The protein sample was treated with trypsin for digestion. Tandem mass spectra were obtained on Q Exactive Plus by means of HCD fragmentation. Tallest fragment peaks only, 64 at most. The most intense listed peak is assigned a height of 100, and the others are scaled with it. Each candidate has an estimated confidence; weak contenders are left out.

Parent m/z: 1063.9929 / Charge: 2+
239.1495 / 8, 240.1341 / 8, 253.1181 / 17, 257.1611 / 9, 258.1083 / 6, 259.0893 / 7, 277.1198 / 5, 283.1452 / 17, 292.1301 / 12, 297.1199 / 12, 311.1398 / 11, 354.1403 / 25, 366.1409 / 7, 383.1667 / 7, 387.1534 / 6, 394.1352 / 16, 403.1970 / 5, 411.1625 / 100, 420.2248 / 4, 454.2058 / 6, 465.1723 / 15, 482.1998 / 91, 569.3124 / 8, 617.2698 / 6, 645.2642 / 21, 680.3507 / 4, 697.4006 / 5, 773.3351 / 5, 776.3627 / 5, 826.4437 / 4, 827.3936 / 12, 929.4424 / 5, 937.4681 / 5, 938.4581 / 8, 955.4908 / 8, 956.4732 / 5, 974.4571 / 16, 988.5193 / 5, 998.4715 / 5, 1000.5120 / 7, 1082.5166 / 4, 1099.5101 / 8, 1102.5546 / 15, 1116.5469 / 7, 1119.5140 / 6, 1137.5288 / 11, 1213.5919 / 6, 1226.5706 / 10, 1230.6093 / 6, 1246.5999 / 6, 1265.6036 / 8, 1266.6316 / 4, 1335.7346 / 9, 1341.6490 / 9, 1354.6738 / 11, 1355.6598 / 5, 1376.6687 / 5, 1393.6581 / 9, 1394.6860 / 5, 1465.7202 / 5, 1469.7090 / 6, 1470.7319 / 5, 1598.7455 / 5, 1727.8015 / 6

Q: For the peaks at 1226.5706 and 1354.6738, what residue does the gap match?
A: Peak-to-peak difference 128.1032; matches lysine (K), residue mass 128.0950.

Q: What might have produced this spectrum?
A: {"(-17.03)-QANGGAYQKPTK(+114.04)QEEFYA": "99%"}

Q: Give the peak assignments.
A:
411.1625	b5
482.1998	b6
354.1403	b4
645.2642	b7
253.1181	y2
283.1452	int. FY-CO
394.1352	b5-NH3
465.1723	b6-NH3
292.1301	int. YQ
297.1199	b3
827.3936	int. PTK(+114.04)QEE
1354.6738	y10
311.1398	int. FY
1226.5706	y9
1341.6490	b12
257.1611	int. QK
1099.5101	b11
383.1667	a5
617.2698	a7
1469.7090	b13
1727.8015	b15
387.1534	int. QEE
454.2058	a6
258.1083	int. QE
1598.7455	b14
998.4715	b10
277.1198	int. EF
420.2248	int. YQK